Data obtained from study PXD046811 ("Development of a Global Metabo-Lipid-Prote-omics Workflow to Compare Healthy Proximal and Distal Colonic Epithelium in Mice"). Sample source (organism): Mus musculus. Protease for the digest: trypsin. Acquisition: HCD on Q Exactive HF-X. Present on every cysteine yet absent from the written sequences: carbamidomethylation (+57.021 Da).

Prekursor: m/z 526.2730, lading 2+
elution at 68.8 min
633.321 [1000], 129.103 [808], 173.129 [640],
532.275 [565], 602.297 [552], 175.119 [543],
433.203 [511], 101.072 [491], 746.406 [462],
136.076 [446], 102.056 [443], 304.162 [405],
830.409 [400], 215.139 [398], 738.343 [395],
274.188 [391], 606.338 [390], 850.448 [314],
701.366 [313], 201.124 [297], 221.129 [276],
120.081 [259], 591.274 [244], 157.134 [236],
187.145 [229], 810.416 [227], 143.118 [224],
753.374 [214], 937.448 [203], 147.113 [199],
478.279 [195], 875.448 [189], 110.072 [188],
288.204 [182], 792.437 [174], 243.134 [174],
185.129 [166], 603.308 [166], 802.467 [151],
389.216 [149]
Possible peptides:
* GLQAFCSLR (more likely than not)
Neutral mass: 1050.531 Da
What each peak is:
* 101.072 = immonium Q
* 120.081 = immonium F
* 143.118 = a2+
* 175.119 = y1+
* 288.204 = y2+
* 753.374 = y6+